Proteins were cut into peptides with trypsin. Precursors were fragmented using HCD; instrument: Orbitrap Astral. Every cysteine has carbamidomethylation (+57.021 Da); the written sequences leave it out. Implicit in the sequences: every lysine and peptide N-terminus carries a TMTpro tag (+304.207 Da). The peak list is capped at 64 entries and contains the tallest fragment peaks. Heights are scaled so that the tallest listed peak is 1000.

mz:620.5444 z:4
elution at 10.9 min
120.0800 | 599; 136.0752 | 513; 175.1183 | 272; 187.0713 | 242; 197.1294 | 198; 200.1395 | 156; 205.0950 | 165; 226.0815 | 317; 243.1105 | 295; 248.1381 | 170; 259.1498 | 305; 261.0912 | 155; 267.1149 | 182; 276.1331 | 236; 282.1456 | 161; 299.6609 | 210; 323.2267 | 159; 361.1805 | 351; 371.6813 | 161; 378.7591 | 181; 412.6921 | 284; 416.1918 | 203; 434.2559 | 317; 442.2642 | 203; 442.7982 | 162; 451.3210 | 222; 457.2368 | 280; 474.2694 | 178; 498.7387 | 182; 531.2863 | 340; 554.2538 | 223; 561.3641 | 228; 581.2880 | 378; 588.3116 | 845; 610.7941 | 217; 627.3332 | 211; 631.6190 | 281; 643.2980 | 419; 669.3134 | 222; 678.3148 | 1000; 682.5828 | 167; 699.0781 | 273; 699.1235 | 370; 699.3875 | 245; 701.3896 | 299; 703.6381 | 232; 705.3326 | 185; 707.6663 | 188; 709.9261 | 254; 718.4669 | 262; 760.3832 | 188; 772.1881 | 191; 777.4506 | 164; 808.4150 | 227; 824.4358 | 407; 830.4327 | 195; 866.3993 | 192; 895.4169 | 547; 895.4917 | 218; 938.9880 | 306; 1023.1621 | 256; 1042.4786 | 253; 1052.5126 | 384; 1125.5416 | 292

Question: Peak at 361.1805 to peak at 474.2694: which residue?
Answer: They sit 113.0889 apart, and that matches leucine or isoleucine (L/I) (residue mass 113.0841).

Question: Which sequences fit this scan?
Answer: EM(ox)QDAFQNAYMELGGLGER - 0.99

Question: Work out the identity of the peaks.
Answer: 120.0800 is imm. F, 136.0752 is imm. Y, 175.1183 is y1, 361.1805 is y3, 434.2559 is b1, 457.2368 is y4-NH3, 474.2694 is y4, 531.2863 is y5, 554.2538 is y10-NH3^2, 581.2880 is b2, 588.3116 is y6, 701.3896 is y7, 830.4327 is y8, 895.4169 is b5, 1042.4786 is b6